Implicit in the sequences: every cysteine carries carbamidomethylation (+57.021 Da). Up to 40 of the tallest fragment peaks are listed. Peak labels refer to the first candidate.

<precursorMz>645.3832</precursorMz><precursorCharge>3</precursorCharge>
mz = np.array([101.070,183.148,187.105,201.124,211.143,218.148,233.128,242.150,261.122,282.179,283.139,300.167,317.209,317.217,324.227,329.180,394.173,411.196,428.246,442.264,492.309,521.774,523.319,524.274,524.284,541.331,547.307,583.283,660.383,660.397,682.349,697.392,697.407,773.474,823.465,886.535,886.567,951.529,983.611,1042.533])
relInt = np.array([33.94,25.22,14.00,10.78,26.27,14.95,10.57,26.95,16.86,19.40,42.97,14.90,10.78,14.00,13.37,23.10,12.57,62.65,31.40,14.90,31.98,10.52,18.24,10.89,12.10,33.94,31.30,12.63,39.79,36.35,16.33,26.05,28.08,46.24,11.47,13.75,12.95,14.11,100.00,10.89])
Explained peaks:
ion	m/z
y2	218.148
y3	317.217
y5	547.307
y6	660.397
y7	773.474
y8	886.567
y9	983.611
y9 2+	492.309
y13 2+	697.407
b2	187.105
b4	428.246
b5	541.331
b8	823.465
b9	951.529
y2-NH3	201.124
b3-H2O	282.179
b5-H2O	523.319
internal-LP-CO	183.148
internal-LP	211.143
internal-IQ	242.150
internal-PGQ	283.139
internal-PLL	324.227
internal-SIQ	329.180
internal-PGQQ	411.196
internal-SIQL	442.264
immonium Q	101.070
Putative peptide: VSIQLPGQQPLLITEVAK
P(correct): 0.99
Not ruled out: -
Mods: none; Monoisotopic mass: 1933.1248 Da; Bond coverage: 11 of 17; Residues the ladder does not order: V1-S2, I3-Q4, P6-Q8, T14-E15, A17-K18

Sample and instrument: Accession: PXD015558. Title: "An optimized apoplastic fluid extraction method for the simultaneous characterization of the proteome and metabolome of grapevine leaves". The sample was taken from Vitis vinifera. The sample: material: leaf apoplastic fluid; extract: apoplastic proteins, methanol/ammonium acetate precipitated, in-gel trypsin digest. The digest was prepared with trypsin. Measurements were performed with TripleTOF 6600 as the instrument.